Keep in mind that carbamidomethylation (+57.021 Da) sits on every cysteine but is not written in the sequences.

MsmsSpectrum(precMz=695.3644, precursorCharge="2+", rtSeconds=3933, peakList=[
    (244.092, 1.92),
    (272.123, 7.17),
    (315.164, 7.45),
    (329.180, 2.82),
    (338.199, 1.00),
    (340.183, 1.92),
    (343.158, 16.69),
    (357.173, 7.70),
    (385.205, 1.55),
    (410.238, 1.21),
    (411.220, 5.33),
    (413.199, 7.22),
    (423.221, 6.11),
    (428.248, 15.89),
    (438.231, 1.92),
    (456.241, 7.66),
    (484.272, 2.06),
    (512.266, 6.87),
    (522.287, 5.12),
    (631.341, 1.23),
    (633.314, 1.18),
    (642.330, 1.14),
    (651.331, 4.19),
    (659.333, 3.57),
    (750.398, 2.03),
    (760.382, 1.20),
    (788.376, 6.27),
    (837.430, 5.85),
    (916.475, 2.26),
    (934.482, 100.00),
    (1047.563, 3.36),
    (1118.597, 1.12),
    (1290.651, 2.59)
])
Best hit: VGDAIPSVEVFEK
Assignment confidence: very strong
Other candidates: nothing close
PTMs: none; Calculated mass: 1388.7187 Da; Mass error: -3.2 ppm; Matched intensity: 89%; Bonds covered: 9 of 12; From protein: Peroxiredoxin-5, mitochondrial (PRDX5, Q9BGI1); Residues: 63-75
Fragment ions: 934.482 = y8 | 343.158 = b4 | 428.248 = a5 | 357.173 = GDAI internal | 456.241 = b5 | 315.164 = a4 | 413.199 = PSVE internal | 272.123 = b3 | 512.266 = PSVEV internal | 423.221 = y3 | 837.430 = y7 | 522.287 = y4 | 651.331 = y5 | 659.333 = PSVEVF internal | 1047.563 = y9 | 1290.651 = y12 | 916.475 = y8-H2O | 750.398 = y6 | 244.092 = GDA internal | 438.231 = b5-H2O | 633.314 = y5-H2O | 1118.597 = y10

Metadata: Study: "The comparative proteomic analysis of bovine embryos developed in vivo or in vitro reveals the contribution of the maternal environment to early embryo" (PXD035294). The material is from Bos taurus. Conditions of this sample: material: pool of 4 embryos; time: 4-6 cell stage. Enzymatic digestion was performed using trypsin. The instrument in this experiment was timsTOF.